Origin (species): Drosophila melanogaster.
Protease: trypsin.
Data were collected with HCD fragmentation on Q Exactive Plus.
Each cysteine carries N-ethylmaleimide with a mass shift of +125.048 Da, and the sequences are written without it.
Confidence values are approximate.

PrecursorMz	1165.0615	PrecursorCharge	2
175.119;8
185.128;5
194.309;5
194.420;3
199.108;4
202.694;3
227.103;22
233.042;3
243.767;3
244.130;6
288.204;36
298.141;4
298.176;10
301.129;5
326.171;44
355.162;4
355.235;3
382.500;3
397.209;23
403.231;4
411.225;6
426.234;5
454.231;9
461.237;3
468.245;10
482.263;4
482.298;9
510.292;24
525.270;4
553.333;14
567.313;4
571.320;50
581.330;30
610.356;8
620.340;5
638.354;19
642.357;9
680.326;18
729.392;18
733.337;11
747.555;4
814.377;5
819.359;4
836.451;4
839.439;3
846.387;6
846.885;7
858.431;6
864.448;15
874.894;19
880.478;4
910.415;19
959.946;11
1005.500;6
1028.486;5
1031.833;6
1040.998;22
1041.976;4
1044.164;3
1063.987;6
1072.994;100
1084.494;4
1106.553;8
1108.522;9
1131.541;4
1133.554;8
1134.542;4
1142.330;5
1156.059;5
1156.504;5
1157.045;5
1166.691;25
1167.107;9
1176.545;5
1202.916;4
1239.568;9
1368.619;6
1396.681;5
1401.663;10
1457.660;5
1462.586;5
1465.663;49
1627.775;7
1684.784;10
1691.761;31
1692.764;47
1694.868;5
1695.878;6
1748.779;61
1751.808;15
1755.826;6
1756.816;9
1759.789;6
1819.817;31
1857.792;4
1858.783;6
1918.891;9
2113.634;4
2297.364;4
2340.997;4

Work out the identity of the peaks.
1072.994 is y20++; 1748.779 is y16; 571.320 is y5; 1465.663 is y13; 1692.764 is y15 iso1; 326.171 is int PEV; 288.204 is y2; 1819.817 is y17; 1691.761 is y15; 581.330 is b6; 510.292 is b5; 397.209 is int APEV; 227.103 is int PE; 1040.998 is y20-CH4SO++; 874.894 is y16++; 638.354 is b7; 910.415 is y17++; 729.392 is y7; 864.448 is b9; 553.333 is a6; 959.946 is y18++; 733.337 is y13++; 1401.663 is y13-CH4SO; 1684.784 is y16-CH4SO; 1239.568 is y11; 454.231 is int PEVAG; 482.298 is a5; 1756.816 is y17-CH4SO iso1; 1108.522 is y21++; 642.357 is y6; 1918.891 is y18; 175.119 is y1; 610.356 is a7; 846.885 is y15++ iso1; 1005.500 is y9; 858.431 is y8; 1755.826 is y17-CH4SO; 1368.619 is y12; 411.225 is b4; 846.387 is y15++; 1063.987 is y20-H2O++; 185.128 is b2; 1156.059 is parent-H2O++; 620.340 is b7-H2O; 403.231 is y3; 199.108 is int PE-CO; 355.162 is int AGPE; 836.451 is a9; 298.141 is int APE

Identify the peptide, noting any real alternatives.
LAPEVAGPEPESM[+15.9949]FESAPADLR, 99%

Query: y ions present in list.
y1, y2, y3, y5, y6, y7, y8, y9, y11, y12, y13, y15, y16, y17, y18, y20 and y21.

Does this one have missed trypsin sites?
Missed sites: 0.

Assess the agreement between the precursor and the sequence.
With a calculated m/z of 1165.0545, the error comes to +6.0 ppm.